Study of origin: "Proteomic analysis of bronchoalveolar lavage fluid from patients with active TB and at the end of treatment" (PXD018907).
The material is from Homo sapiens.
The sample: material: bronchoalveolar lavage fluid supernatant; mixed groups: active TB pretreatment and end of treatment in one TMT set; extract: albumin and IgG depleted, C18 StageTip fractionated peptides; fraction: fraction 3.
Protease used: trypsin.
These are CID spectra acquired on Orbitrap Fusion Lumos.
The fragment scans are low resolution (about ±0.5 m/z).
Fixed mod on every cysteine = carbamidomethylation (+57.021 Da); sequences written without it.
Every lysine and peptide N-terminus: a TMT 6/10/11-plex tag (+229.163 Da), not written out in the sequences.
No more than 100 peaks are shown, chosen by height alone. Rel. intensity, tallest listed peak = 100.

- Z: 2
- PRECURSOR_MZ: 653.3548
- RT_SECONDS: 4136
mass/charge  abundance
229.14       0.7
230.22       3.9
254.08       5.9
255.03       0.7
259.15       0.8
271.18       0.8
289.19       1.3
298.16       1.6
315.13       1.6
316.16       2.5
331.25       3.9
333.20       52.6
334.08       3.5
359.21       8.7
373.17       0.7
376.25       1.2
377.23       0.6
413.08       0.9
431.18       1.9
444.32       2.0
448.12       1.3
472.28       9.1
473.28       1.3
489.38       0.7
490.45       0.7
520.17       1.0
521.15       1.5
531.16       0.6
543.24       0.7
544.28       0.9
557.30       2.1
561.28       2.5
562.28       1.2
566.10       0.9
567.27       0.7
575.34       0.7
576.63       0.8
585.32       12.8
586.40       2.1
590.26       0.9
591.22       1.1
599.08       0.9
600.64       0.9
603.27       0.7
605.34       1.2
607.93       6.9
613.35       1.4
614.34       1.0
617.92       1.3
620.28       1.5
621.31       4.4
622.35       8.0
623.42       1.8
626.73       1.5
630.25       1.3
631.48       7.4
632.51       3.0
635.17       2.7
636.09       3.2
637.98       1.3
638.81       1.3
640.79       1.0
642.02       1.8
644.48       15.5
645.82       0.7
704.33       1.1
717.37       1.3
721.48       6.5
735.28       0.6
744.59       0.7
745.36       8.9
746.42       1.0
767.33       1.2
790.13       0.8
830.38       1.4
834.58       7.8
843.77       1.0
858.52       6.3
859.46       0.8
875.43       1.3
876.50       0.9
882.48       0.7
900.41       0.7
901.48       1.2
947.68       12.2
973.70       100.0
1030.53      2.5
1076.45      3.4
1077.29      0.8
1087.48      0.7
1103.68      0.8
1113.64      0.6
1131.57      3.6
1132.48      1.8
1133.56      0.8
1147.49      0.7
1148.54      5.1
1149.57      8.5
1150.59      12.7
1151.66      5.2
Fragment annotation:
y3 +GTR: 333.20
y5 +LD: 561.28
y6 +C: 721.48
y7 +L: 834.58
y8 +L: 947.68
b1 +E: 359.21
b2 +L: 472.28
b3 +L: 585.32
b4 +C: 745.36
b5 +L: 858.52
b6 +D: 973.70
b7 +G: 1030.53
b8 +T: 1131.57
y3-NH3: 316.16
a1: 331.25
a2: 444.32
a3: 557.30
parent-H2O(2+): 644.48
b2 isotope: 473.28
y5 isotope: 562.28
b3 isotope: 586.40
b4 isotope: 746.42
b5 isotope: 859.46
b8 isotope: 1132.48
Matches:
1. ELLCLDGTR	near certain
Mods: only the fixed ones
Calculated mass: 1304.6961 Da
Bond coverage: 8 of 8
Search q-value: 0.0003
Source protein: Serotransferrin (TF, P02787)
Location: 579-587
Precursor neutral mass: 1304.695 Da
Cleavage: one end was not made by the enzyme